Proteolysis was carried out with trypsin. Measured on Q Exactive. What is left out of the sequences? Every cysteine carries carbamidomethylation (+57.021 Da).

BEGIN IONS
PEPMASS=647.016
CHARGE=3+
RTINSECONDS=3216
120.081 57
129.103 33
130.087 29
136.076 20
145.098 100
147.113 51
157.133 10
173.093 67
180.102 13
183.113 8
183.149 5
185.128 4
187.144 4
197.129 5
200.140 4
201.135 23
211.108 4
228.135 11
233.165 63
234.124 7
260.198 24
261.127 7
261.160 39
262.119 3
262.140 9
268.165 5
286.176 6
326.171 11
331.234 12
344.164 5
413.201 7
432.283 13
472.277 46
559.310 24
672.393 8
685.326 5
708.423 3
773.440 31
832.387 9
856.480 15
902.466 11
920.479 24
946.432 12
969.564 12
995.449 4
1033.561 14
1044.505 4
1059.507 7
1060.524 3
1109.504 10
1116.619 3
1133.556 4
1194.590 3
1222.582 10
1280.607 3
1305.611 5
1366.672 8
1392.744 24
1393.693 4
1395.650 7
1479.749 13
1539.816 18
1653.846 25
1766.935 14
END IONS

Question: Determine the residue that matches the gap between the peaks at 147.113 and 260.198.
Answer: The interval measures 113.085 and matches leucine or isoleucine (L/I), residue mass 113.084.

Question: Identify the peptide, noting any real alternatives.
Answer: TALNFGLNREDYITALK
Confidence in the match: secure
Alternatives: none found

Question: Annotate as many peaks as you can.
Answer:
- 120.081: imm F
- 129.103: y1-H2O
- 130.087: y1-NH3
- 136.076: imm Y
- 145.098: a2
- 147.113: y1
- 157.133: int(AL-CO)
- 173.093: b2
- 185.128: int(AL)
- 200.140: int(LN-CO)
- 228.135: int(LN)
- 234.124: int(NF-CO)
- 260.198: y2
- 262.119: int(NF)
- 268.165: b3-H2O
- 286.176: b3
- 331.234: y3
- 432.283: y4
- 708.423: y6
- 1392.744: y12
- 1539.816: y13
- 1653.846: y14
- 1766.935: y15
Apparently also in the isolation window: IFIM[+15.9949]TLSPIDK (2+, m/z 647.36): b2 261.160, y2 262.140, y4 472.277, y5 559.310, y6 672.393, y7 773.440, y8 920.479, y9 1033.561